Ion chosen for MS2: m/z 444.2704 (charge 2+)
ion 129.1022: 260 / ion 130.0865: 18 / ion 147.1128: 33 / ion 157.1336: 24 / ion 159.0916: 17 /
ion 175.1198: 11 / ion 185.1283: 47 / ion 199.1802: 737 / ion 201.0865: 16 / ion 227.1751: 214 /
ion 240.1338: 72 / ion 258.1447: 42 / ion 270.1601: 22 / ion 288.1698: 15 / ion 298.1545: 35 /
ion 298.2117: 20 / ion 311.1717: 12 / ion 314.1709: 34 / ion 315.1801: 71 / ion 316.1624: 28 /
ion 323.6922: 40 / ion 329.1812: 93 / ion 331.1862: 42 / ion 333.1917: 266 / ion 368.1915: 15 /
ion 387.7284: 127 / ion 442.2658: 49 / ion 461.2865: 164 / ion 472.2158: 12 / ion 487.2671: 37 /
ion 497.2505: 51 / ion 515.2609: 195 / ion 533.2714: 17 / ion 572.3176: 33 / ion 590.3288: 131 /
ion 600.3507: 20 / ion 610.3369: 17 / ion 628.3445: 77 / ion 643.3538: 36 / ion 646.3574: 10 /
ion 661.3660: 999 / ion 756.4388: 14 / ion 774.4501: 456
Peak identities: 129.1022 y(1)-H2O; 130.0865 y(1)-NH3; 147.1128 y(1); 157.1336 int LA-CO; 159.0916 imm(W); 185.1283 int LA; 199.1802 a(2); 201.0865 int AE; 227.1751 b(2); 240.1338 int EK-H2O; 258.1447 int EK; 298.2117 b(3); 311.1717 int AEK-H2O; 314.1709 int LAE; 315.1801 y(2)-H2O; 316.1624 y(2)-NH3; 329.1812 int AEK; 331.1862 y(5)++; 333.1917 y(2); 387.7284 y(6)++; 442.2658 int LAEK; 461.2865 y(3); 515.2609 int AEKW; 572.3176 y(4)-H2O; 590.3288 y(4); 643.3538 y(5)-H2O; 661.3660 y(5); 756.4388 y(6)-H2O; 774.4501 y(6)
Proposed peptide: ILAEKWK, confident, 99%
Modifications: none | Calculated monoisotopic mass: 886.5276 Da | Error: -1.6 ppm | Share of listed intensity explained: 92% | Bonds covered: 6 of 6 | Measured neutral mass: 886.526 Da | Order taken from the database: none

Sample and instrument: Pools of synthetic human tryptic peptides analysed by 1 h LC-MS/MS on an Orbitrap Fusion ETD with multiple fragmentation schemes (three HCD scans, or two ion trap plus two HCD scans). Conditions of this sample: run type: standard. Ions fragmented via HCD. No biological sample was used; the peptides were synthesised.